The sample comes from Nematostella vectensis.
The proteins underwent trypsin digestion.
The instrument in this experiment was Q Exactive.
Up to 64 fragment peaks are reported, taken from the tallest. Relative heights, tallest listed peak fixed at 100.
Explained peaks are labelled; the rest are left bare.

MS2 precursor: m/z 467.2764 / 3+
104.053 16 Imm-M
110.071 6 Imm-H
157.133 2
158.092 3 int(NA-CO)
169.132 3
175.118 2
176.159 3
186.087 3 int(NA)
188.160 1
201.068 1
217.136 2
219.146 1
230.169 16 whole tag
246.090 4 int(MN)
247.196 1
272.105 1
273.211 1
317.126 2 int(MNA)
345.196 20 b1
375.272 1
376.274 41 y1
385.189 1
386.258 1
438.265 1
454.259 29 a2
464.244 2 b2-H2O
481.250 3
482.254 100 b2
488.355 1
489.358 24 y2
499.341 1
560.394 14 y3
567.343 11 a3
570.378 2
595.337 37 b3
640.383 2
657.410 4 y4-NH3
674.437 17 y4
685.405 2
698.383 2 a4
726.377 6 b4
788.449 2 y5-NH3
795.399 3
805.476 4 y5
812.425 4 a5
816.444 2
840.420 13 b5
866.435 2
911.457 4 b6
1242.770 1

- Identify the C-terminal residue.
  Residue: lysine (K).

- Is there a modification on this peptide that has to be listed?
  Yes. Mods: a TMT 6/10/11-plex tag on the N-terminus and a TMT 6/10/11-plex tag on K8.

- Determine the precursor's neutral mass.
  1398.807 Da, i.e. (m/z − 1.00728) × 3.

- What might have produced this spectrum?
  [TMT6plex]-DHLMNALK[TMT6plex] (confident, 99%)